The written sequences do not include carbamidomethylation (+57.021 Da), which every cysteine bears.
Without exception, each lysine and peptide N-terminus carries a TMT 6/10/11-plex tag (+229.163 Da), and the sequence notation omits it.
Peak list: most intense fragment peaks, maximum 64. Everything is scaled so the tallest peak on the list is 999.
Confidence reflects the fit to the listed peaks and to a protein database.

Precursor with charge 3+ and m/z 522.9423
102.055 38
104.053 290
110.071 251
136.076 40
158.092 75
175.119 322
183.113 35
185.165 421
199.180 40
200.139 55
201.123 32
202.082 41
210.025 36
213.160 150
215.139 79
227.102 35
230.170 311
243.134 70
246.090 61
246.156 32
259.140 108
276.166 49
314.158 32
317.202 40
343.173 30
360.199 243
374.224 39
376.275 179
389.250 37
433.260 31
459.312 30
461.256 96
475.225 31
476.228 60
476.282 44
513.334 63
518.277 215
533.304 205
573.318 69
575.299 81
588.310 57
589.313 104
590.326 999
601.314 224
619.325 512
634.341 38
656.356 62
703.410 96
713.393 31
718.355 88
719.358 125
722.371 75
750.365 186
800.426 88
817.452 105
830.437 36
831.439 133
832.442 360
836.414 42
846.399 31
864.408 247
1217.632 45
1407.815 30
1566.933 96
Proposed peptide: SGSGTMNLGGSLTR
Match confidence: 0.99
Theoretical neutral mass: 1565.8034 Da; Precursor mass error: +1.0 ppm; Intensity explained: 60%; Backbone bonds with an ion: 13 of 13; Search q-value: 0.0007; From protein: F-actin-capping protein subunit beta (CAPZB, P47756); Species: Homo sapiens; Precursor neutral mass: 1565.805 Da
Ion assignments:
m/z 175.12: y1+ +R
m/z 276.17: y2+ +T
m/z 389.25: y3+ +L
m/z 476.28: y4+ +S
m/z 533.30: y5+ +G
m/z 590.33: y6+ +G
m/z 703.41: y7+ +L
m/z 817.45: y8+ +N
m/z 317.20: b1+ +S
m/z 374.22: b2+ +G
m/z 461.26: b3+ +S
m/z 518.28: b4+ +G
m/z 619.33: b5+ +T
m/z 750.37: b6+ +M
m/z 864.41: b7+ +N
m/z 158.09: y1-NH3+
m/z 259.14: y2-NH3+
m/z 800.43: y8-NH3+
m/z 601.31: b5-H2O+
m/z 846.40: b7-H2O+
m/z 433.26: a3+
m/z 722.37: a6+
m/z 836.41: a7+
m/z 183.11: internal-SL-H2O
m/z 201.12: internal-SL
m/z 202.08: internal-GSG
m/z 215.14: internal-LT
m/z 246.09: internal-MN
m/z 104.05: imm(M)
m/z 230.17: tag ion

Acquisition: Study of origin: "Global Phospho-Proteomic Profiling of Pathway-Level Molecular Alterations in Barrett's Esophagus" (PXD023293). Sampled organism(s): Homo sapiens. The sample: material: esophageal biopsy; multiplexed: Barrett's esophagus, paired adjacent normal and non-Barrett's control biopsies. Proteins were cut into peptides with trypsin. The instrument was Q Exactive HF-X. Peaks come from MaxQuant's processed lists, in which most multiply charged fragments are given as 1+.